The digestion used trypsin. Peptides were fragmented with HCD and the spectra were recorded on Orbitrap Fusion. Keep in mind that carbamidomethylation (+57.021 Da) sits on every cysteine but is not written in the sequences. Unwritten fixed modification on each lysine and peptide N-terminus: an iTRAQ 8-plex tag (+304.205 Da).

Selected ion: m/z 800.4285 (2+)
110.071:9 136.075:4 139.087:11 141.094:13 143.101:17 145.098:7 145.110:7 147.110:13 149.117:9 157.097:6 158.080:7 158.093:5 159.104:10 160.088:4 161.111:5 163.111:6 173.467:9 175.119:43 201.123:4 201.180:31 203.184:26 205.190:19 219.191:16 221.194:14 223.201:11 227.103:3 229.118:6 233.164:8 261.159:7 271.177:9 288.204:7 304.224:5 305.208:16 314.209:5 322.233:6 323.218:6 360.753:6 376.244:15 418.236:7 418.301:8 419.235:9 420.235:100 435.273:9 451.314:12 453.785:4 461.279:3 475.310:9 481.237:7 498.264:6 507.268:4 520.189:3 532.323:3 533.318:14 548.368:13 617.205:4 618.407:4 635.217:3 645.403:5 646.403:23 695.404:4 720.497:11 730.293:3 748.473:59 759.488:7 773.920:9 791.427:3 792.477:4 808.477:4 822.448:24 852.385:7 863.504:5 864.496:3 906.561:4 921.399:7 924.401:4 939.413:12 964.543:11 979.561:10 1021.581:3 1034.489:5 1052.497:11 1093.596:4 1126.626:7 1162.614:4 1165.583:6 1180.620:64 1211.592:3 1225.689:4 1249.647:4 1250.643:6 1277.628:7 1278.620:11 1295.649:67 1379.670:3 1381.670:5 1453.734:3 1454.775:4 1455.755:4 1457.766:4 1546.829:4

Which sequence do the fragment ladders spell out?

In neutral form, the 2+ precursor at m/z 800.4285 has a mass of 1598.842 Da.

y series | from C-terminus | start H2O + H+ (19.018):
y1 175.119: +156.101 = R
y2 288.204: +113.085 = L/I
y3 435.273: +147.069 = F
y(n) 748.473: +313.200 = an unread stretch
y(n) 863.504: +115.031 = D
y(n) 964.543: +101.039 = T
y(n) 1093.596: +129.053 = E
y(n) 1180.620: +87.024 = S
Remainder from the last y ion to MH+: 419.23 = tentatively D, after taking off the terminal +304.21

b fragments, read from the N-terminus, starting with one proton (1.007):
b1 420.235: +419.228 = tentatively D, after taking off the terminal +304.21
b2 507.268: +87.033 = S
b(n) 852.385: +345.117 = an unread stretch
b(n) 939.413: +87.028 = S
b(n) 1052.497: +113.084 = L/I
b(n) 1165.583: +113.086 = L/I
Subtract the last b ion from the whole peptide (MH+, less water): 416.26 = an unread stretch

Partial sequence: <gap 419.228>SETDSLLFLR. Read L as L or I.

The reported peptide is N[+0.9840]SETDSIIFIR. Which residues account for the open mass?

[+304.2054]-N[+0.9840] weighs 419.232, for the gap of 419.228.
Whole peptide: calculated 1598.846 Da, measured 1598.842.

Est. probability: 99%
Identified fragments: y1-NH3 (158.093); y1 (175.119); internal SI (201.123); internal IF-CO (233.164); internal IF (261.159); y2-NH3 (271.177); y2 (288.204); internal SII (314.209); b1 (420.235); y3 (435.273); b2 (507.268); y6 (748.473); precursor-H2O^2+ (791.427); b5 (852.385); y7 (863.504); b6-H2O (921.399); b6 (939.413); y8 (964.543); b7-H2O (1034.489); b7 (1052.497); y9 (1093.596); y10-H2O (1162.614); b8 (1165.583); y10 (1180.620); b9-NH3 (1295.649)